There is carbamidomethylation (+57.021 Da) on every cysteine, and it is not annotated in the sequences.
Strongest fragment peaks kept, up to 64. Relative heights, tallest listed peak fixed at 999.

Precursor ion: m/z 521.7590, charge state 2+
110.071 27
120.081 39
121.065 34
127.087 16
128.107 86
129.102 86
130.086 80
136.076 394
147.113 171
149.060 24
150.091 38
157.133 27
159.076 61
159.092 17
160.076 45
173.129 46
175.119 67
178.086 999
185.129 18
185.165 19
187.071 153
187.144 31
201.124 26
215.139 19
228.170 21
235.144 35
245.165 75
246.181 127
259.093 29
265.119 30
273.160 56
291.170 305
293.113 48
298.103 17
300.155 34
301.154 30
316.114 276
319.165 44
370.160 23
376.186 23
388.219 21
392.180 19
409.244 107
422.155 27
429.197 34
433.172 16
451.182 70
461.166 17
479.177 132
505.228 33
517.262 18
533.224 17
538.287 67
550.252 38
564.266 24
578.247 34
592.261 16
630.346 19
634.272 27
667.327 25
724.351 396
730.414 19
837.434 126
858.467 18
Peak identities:
ion	m/z
y1 +K	147.113
y2 +V	246.181
y3 +Y	409.244
y4 +E	538.287
y5 +E	667.327
y6 +G	724.351
y7 +L	837.434
b2 +[Acetyl]-YL	319.165
b3 +G	376.186
b4 +E	505.228
b5 +E	634.272
y1-H2O	129.102
y1-NH3	130.086
y2-H2O	228.170
b2-H2O	301.154
a1	178.086
a2	291.170
int GE-CO	159.076
int GE	187.071
int EE	259.093
int EY-CO	265.119
int EY	293.113
int GEE-H2O	298.103
int LGE	300.155
int GEE	316.114
int EYV	392.180
int EEY	422.155
int LGEE	429.197
int GEEY	479.177
immonium Y	136.076
Match: [Acetyl]-YLGEEYVK (high, 99%)
Chemical formula: C49H71N9O16
Calculated monoisotopic mass: 1041.5019 Da
Precursor error: +1.5 ppm
Backbone bonds with an ion: 7 of 7
From protein: Serotransferrin (TF, P02787)
Order not shown by the fragments: none

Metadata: This sample is of Homo sapiens origin. Sample details: clinical group: histologically normal; time: adult; material: urinary bladder; extract: SDS-PAGE gel protein fractionation; method: gel fractionation, LTQ Orbitrap Elite; fraction: 10. The protease here was trypsin. The peptide ions were fragmented by HCD.